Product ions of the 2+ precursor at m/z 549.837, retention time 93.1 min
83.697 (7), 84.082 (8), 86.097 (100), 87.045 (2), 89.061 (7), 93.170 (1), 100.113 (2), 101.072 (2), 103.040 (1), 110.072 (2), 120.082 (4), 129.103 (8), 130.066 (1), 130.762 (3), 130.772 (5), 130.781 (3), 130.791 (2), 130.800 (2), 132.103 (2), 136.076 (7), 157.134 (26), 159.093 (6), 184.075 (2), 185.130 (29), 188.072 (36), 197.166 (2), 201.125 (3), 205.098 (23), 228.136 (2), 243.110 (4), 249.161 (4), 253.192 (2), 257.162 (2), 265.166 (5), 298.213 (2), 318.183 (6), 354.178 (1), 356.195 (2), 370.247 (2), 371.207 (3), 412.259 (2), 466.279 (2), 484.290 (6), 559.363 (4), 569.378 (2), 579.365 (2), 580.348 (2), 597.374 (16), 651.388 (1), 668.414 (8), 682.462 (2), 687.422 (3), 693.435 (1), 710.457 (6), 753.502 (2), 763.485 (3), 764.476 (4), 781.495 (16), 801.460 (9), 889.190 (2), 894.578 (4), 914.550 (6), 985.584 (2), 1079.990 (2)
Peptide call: IALNQKLLW
ID confidence: secure
Modifications: none; Molecular formula: C53H87N13O12; Calculated mass: 1097.6597 Da; Backbone bonds with an ion: 8 of 8; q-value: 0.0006; Protein match: PI-PLC X domain-containing protein 1 (PLCXD1, Q9NUJ7); Protein's organism: Homo sapiens
Peak labels: L/I immonium 86.097; b2 185.130; a2 157.134; y1 205.098; b7 781.495; y6 801.460; K-NH3 immonium 84.082; b6 668.414; int(LNQK) 484.290; y2 318.183; W immonium 159.093; y7 914.550; b7-NH3 764.476; b8 894.578; y4 559.363; int(NQ) 243.110; y5 687.422; int(NQK) 371.207; b7-H2O 763.485; int(LNQ) 356.195; int(QK) 257.162; y8 985.584; int(QKL) 370.247; b3 298.213; a7 753.502; int(LN) 228.136; Q immonium 101.072; b4 412.259; b6-NH3 651.388

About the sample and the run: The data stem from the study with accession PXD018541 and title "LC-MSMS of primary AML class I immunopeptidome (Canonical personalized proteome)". Sampled organism(s): Homo sapiens. Experimental condition: material: leukemic blasts; clinical group: acute myeloid leukemia; extract: MHC class I peptides. No protease digestion was performed before the peptides were measured. Acquisition instrument: Q Exactive HF.